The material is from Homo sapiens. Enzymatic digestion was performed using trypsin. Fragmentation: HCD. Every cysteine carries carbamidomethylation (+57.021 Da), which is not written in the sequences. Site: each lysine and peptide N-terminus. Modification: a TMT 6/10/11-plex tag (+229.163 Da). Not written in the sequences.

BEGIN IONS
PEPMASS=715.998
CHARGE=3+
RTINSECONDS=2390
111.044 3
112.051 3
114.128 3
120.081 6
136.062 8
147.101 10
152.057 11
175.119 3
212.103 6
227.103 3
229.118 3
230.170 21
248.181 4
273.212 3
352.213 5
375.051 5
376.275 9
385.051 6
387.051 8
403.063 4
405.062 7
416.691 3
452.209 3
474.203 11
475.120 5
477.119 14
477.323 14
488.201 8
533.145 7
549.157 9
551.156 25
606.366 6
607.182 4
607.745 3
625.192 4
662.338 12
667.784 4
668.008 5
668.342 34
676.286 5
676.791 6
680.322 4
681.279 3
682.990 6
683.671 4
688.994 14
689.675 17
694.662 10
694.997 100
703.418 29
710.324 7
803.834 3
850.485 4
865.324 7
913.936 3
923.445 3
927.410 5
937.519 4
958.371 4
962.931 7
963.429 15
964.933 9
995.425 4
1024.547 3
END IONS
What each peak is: y1 = 376.275, y2 = 477.323, y3 = 606.366, y4 = 703.418, y4++ = 352.213, y5 = 850.485, y6 = 937.519, y7 = 1024.547, b5++ = 488.201, b5-NH3 = 958.371, a1 = 273.212, precursor-CH4SO+++ = 694.662, precursor-NH3+++ = 710.324, immonium F = 120.081, whole tag = 230.170
Proposed sequence: ACY[Phospho]RDM[Oxidation]SSFPETK, 0.99
Formula: C83[13C]8H143N20[15N]2O31PS2
Matched intensity: 24%
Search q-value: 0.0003
Source protein: 1-phosphatidylinositol 4,5-bisphosphate phosphodiesterase gamma-1 (PLCG1, P19174)
Location: 975-987
Residues whose order the peaks leave open: A1-D5